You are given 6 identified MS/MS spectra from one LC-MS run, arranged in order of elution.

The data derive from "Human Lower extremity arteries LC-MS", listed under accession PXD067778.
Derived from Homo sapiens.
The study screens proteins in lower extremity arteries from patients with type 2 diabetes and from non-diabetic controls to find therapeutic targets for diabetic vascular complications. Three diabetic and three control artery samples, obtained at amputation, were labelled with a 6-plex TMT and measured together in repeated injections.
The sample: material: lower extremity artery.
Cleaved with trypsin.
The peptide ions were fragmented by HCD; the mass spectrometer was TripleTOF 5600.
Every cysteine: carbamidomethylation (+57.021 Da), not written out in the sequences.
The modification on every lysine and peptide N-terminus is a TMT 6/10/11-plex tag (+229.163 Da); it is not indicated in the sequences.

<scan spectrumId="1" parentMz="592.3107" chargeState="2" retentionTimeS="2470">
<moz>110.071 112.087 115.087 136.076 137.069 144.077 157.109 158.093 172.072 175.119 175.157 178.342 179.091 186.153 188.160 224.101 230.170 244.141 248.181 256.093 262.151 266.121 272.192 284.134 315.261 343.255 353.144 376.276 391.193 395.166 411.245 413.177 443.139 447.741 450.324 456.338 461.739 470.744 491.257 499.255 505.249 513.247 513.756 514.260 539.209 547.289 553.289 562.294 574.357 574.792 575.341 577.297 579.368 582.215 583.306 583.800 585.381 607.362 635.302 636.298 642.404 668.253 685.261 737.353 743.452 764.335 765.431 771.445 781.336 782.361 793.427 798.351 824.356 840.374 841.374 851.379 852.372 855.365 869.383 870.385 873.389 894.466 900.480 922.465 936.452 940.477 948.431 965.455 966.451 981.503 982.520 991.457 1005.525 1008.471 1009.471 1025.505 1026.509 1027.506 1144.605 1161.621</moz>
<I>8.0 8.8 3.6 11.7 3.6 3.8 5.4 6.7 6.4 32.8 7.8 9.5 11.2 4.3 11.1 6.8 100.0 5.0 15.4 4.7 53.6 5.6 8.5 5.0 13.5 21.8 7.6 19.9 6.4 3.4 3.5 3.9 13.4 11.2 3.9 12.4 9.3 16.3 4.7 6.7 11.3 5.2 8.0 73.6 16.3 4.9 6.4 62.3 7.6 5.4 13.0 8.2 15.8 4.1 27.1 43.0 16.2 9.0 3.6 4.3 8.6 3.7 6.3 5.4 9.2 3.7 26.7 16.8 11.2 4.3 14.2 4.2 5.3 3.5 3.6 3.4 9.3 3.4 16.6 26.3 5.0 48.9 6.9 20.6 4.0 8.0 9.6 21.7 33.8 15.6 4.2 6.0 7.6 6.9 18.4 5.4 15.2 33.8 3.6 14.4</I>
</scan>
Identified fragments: 175.119 (y1 +R) | 262.151 (y2 +S) | 413.177 (y3 +E(+21.98)) | 841.374 (y7) | 343.255 (b1 +L) | 456.338 (b2 +L) | 585.381 (b3 +E) | 642.404 (b4 +G) | 771.445 (b5 +E) | 922.465 (b6 +E(+21.98)) | 157.109 (y1-18) | 158.093 (y1-17) | 244.141 (y2-18) | 395.166 (y3-18) | 582.215 (y5-17) | 315.261 (a1) | 743.452 (a5) | 583.306 (precursor-18^2) | 583.800 (precursor-17^2) | 112.087 (imm(R-17)) | 230.170 (cleaved tag)
Call: LLEGEESR with a sodium ion in place of a proton (+21.982 Da) (unlocalised)
Conf.: 0.90

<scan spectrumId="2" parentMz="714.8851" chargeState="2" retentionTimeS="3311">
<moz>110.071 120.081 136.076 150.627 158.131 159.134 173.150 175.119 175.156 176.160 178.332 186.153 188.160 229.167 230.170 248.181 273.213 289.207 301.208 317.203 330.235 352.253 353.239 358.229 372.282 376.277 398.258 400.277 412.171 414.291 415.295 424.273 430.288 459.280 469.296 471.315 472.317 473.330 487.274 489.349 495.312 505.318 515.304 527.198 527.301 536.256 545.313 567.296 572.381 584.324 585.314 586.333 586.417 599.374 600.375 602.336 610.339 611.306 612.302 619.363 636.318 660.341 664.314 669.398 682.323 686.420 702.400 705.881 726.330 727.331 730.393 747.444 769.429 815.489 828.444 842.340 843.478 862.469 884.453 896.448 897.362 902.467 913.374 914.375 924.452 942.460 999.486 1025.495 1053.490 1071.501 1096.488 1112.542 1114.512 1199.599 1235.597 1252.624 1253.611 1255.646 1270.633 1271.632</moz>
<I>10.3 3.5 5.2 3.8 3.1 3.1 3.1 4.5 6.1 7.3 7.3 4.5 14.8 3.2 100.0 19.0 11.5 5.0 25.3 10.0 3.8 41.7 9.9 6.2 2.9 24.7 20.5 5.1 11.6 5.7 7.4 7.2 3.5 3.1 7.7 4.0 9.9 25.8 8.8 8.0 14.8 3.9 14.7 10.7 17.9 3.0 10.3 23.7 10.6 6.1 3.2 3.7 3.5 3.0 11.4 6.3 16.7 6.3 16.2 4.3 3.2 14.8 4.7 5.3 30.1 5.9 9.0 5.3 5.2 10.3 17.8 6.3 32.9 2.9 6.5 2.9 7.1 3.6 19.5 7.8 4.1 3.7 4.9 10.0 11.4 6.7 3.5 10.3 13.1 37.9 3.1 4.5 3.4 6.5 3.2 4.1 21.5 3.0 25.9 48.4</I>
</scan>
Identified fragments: 376.277 (y1 +K) | 527.301 (y2 +E(+21.98)) | 769.429 (y4 +LE) | 884.453 (y5 +D) | 999.486 (y6 +D) | 317.203 (b1 +S) | 430.288 (b2 +I) | 545.313 (b3 +D) | 660.341 (b4 +D) | 902.467 (b6 +LE) | 1053.490 (b7 +E(+21.98)) | 289.207 (a1) | 1025.495 (a7) | 705.881 (precursor-18^2) | 230.170 (cleaved tag)
Call: SIDDLEEK with a sodium ion in place of a proton (+21.982 Da) (unlocalised)
Conf.: 0.90

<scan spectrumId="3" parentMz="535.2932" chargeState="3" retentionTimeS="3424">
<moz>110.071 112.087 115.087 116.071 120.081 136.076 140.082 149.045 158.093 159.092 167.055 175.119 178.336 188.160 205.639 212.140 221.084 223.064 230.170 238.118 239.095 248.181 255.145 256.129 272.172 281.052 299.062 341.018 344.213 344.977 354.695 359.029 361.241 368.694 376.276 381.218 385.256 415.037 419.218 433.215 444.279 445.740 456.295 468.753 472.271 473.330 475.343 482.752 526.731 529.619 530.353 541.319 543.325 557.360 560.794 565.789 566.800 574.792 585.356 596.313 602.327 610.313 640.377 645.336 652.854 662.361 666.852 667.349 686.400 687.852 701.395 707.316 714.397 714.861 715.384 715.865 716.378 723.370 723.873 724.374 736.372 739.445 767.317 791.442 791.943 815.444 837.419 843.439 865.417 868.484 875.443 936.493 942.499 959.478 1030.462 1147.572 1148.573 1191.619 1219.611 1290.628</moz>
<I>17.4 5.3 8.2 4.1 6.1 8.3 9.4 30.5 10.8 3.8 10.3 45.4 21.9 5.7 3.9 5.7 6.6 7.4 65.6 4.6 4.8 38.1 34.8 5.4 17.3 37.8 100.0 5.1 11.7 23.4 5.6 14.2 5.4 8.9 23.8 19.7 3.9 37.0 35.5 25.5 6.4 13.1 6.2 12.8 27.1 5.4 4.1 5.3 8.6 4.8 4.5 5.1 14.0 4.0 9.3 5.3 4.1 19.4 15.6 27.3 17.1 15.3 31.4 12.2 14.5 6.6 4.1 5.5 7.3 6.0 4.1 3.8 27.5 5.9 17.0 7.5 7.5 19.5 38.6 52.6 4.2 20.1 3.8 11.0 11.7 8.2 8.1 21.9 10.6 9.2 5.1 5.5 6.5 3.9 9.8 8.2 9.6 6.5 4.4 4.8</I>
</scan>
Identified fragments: 175.119 (y1 +R) | 272.172 (y2 +P) | 385.256 (y3 +L) | 456.295 (y4 +A) | 543.325 (y5 +S) | 640.377 (y6 +P) | 739.445 (y7 +V) | 868.484 (y8 +E) | 566.800 (y10^2 +LE(+21.98)) | 344.213 (b1 +N) | 472.271 (b2 +Q) | 585.356 (b3 +L) | 736.372 (b4 +E(+21.98)) | 865.417 (b5 +E) | 1148.573 (b8 +VPS) | 1219.611 (b9 +A) | 158.093 (y1-17) | 255.145 (y2-17) | 444.279 (a2) | 557.360 (a3) | 1191.619 (a9) | 529.619 (precursor-17^3) | 238.118 (internal PSA-18) | 256.129 (internal PSA) | 112.087 (imm(R-17)) | 230.170 (cleaved tag)
Call: NQLEEVPSALPR + a sodium ion in place of a proton (+21.982 Da) (site open)
Conf.: 0.90
Protein's organism: Homo sapiens

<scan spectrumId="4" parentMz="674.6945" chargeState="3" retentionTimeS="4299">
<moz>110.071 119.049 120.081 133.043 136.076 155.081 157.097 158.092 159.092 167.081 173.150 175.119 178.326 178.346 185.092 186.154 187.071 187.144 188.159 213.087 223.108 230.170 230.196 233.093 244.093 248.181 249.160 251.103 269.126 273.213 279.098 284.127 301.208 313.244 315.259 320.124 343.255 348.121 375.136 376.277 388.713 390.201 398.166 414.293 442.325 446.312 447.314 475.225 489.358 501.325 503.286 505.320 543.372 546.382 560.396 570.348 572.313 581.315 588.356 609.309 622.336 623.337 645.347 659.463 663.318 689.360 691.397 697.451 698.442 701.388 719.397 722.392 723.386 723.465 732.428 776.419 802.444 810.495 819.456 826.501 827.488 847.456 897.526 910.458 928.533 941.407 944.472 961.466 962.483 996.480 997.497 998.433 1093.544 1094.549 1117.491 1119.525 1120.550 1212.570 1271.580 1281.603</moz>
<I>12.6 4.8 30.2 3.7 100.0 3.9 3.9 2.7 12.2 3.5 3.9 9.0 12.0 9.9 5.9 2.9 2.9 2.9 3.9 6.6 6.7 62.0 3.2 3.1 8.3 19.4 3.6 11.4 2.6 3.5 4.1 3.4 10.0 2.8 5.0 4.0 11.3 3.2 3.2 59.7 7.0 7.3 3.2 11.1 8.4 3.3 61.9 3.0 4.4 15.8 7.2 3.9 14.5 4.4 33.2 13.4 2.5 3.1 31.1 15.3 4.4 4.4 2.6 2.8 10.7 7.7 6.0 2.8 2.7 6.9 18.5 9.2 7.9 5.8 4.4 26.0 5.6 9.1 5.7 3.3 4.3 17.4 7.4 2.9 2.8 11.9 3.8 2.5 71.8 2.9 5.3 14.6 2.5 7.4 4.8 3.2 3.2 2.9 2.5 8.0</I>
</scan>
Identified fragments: 376.277 (y1 +K) | 447.314 (y2 +A) | 560.396 (y3 +L) | 723.465 (y4 +Y) | 810.495 (y5 +S) | 897.526 (y6 +S) | 301.208 (b1 +A) | 414.293 (b2 +L) | 501.325 (b3 +S) | 588.356 (b4 +S) | 719.397 (b5 +M) | 776.419 (b6 +G) | 847.456 (b7 +A) | 962.483 (b8 +N(+0.98)) | 1212.570 (b10 +YS) | 543.372 (y3-17) | 570.348 (b4-18) | 701.388 (b5-18) | 944.472 (b8-18) | 1281.603 (b11-18) | 273.213 (a1) | 819.456 (a7) | 187.071 (internal AN(+0.98)) | 223.108 (internal YS-28) | 233.093 (internal YS-18) | 244.093 (internal GAN(+0.98)) | 251.103 (internal YS) | 279.098 (internal N(+0.98)Y) | 375.136 (internal MGAN(+0.98)) | 136.076 (imm(Y)) | 230.170 (cleaved tag)
Call: ALSSMGAN(+0.98)YSSYLAK
Conf.: 0.99
Modifications: deamidation on N8 | Theoretical neutral mass: 2021.0545 Da | Protein's organism: Homo sapiens

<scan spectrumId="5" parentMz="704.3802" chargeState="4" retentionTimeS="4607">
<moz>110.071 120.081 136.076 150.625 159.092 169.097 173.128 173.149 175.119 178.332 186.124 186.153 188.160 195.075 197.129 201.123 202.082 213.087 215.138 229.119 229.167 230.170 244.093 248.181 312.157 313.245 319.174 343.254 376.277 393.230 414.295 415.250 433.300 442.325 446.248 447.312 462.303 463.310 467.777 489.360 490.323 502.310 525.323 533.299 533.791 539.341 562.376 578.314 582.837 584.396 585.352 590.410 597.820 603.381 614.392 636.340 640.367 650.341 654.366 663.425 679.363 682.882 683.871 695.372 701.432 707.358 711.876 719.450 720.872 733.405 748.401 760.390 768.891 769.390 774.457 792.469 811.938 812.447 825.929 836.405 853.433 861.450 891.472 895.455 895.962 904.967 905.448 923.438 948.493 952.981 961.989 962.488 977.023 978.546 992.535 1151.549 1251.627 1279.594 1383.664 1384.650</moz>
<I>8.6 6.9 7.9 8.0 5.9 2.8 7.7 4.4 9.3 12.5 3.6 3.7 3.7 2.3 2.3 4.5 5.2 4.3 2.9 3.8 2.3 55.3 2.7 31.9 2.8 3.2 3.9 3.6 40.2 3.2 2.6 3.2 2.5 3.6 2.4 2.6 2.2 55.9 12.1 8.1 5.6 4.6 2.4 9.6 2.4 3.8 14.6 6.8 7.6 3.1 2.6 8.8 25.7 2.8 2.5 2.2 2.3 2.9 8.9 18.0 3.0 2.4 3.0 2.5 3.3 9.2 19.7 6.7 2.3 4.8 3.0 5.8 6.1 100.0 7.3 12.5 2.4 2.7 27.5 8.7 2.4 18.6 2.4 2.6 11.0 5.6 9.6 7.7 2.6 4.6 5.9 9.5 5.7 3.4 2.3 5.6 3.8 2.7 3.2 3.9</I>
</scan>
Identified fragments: 376.277 (y1 +K) | 463.310 (y2 +S) | 562.376 (y3 +V) | 663.425 (y4 +T) | 792.469 (y5 +E) | 446.248 (b2 +SE) | 467.777 (b4^2 +MK) | 533.299 (b5^2 +M) | 597.820 (b6^2 +E) | 654.366 (b7^2 +I) | 711.876 (b8^2 +D) | 769.390 (b9^2 +D) | 825.929 (b10^2 +L) | 861.450 (b11^2 +A) | 904.967 (b12^2 +S) | 961.989 (b13^2 +N) | 774.457 (y5-18) | 760.390 (b9-18^2) | 895.962 (b12-18^2) | 952.981 (b13-18^2) | 173.128 (internal TV-28) | 201.123 (internal TV) | 202.082 (internal SN) | 229.119 (internal ID) | 230.170 (cleaved tag) | 962.488 (b13^2 13C)
Call: SEMKMEIDDLASNVETVSK picked at isotope +1
Conf.: 0.99
Modifications: only the fixed ones | Theoretical neutral mass: 2812.4807 Da | Protein's organism: Homo sapiens

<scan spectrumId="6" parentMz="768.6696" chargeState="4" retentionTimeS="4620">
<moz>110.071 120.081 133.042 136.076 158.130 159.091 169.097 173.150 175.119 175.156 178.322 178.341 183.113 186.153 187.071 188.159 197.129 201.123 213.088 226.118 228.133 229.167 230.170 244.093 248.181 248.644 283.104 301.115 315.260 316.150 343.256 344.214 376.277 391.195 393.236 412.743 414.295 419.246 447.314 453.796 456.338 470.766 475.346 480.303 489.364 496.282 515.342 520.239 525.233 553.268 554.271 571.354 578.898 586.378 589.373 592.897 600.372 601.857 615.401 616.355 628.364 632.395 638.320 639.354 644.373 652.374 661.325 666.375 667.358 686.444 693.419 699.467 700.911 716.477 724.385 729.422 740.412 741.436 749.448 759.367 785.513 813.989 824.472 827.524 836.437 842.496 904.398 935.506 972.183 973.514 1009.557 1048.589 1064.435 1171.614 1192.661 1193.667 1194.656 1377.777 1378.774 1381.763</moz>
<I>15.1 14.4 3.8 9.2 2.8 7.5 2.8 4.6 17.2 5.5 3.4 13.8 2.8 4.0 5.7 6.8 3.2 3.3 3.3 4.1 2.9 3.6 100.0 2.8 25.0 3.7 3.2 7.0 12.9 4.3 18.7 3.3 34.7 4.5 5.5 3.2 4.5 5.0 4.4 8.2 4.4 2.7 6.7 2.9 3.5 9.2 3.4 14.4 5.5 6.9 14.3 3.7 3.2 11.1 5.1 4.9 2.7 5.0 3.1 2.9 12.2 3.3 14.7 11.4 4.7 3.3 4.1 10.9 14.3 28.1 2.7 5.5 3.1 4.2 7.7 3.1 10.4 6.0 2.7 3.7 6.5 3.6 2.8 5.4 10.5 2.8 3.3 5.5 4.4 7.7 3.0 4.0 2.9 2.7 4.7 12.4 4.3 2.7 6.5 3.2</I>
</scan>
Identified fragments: 376.277 (y1 +K) | 475.346 (y2 +V) | 716.477 (y4 +LQ) | 741.436 (b5) | 842.496 (b6 +T) | 1171.614 (b9 +EEA) | 586.378 (y3-17) | 699.467 (y4-17) | 824.472 (b6-18) | 230.170 (cleaved tag)
Call: EPATITEEAVSIDVTQGDPATLQVK picked at isotope +1
Conf.: 0.85
Modifications: only the fixed ones | Theoretical neutral mass: 3069.6487 Da | Protein's organism: Homo sapiens